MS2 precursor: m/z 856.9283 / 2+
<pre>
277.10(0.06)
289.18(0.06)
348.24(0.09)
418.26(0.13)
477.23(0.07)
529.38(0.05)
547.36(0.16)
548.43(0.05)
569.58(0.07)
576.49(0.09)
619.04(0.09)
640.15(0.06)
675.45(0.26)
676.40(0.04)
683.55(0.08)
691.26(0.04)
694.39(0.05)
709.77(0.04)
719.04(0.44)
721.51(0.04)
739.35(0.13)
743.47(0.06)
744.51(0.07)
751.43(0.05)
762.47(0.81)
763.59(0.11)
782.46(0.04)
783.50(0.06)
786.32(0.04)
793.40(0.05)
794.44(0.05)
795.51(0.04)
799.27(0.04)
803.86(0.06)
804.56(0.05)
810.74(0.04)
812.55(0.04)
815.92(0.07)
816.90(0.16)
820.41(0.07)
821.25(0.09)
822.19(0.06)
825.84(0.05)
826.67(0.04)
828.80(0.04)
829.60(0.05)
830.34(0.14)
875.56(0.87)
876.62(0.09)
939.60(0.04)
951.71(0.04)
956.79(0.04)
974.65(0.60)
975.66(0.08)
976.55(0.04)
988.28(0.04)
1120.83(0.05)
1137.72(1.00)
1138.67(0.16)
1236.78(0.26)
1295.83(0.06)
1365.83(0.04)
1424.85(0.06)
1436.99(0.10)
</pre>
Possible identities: {"FT(+27.99)AEVYVLSKEEGGR": "75%", "(+27.99)-FTAEVYVLSKEEGGR": "10%"}
Matched peaks for the first candidate: 289.18 (y3 +GGR), 418.26 (y4 +E), 547.36 (y5 +E), 675.45 (y6 +K), 762.47 (y7 +S), 875.56 (y8 +L), 974.65 (y9 +V), 1137.72 (y10 +Y), 569.58 (y10²⁺), 1236.78 (y11 +V), 619.04 (y11²⁺), 1365.83 (y12 +E), 683.55 (y12²⁺), 1436.99 (y13 +A), 719.04 (y13²⁺), 783.50 (y14²⁺ +T(+27.99)), 277.10 (b2 +FT(+27.99)), 348.24 (b3 +A), 477.23 (b4 +E), 576.49 (b5 +V), 739.35 (b6 +Y), 951.71 (b8 +VL), 1295.83 (b11 +SKE), 1424.85 (b12 +E), 529.38 (y5-H2O), 744.51 (y7-H2O), 721.51 (b6-H2O), 820.41 (b7-H2O), 676.40 (y6+i), 763.59 (y7+i), 876.62 (y8+i), 975.66 (y9+i), 1138.67 (y10+i)

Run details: The digestion used trypsin. Expect fragment mass errors of up to 0.5 m/z.